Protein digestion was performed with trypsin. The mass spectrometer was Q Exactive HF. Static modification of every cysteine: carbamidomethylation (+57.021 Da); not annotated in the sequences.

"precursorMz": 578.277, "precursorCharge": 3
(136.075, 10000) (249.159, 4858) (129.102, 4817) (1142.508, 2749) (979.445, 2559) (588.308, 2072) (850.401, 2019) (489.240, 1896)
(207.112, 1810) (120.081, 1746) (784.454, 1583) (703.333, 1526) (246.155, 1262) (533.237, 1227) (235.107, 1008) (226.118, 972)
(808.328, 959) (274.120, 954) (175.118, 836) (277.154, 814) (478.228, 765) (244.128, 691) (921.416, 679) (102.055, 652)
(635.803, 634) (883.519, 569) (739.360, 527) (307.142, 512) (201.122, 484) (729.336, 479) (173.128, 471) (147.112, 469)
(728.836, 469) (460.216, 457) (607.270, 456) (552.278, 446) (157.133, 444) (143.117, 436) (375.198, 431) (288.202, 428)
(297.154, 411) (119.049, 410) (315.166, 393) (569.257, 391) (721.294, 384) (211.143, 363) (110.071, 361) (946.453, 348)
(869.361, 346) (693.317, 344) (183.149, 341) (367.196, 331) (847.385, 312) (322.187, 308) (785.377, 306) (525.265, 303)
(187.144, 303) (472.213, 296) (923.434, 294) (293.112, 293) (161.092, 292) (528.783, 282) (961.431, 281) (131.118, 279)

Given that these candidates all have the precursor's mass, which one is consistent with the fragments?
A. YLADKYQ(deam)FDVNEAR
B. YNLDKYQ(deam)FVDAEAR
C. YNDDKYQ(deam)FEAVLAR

The peptide is YLADKYQ(deam)FDVNEAR (A). How many b and y ions match? 14 for A, 4 for B and 3 for C.

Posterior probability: 99%
Identified fragments: 175.118 [y1] | 246.155 [y2] | 375.198 [y3] | 489.240 [y4] | 588.308 [y5] | 703.333 [y6] | 850.401 [y7] | 979.445 [y8] | 1142.508 [y9] | 635.803 [y10^2] | 693.317 [y11^2] | 728.836 [y12^2] | 785.377 [y13^2] | 277.154 [b2] | 472.213 [y4-NH3] | 961.431 [y8-H2O] | 249.159 [a2] | 244.128 [int. DK] | 293.112 [int. YQ(deam)] | 315.166 [int. ADK] | 478.228 [int. ADKY] | 102.055 [E immonium] | 120.081 [F immonium] | 136.075 [Y immonium] | 729.336 [y12^2+i]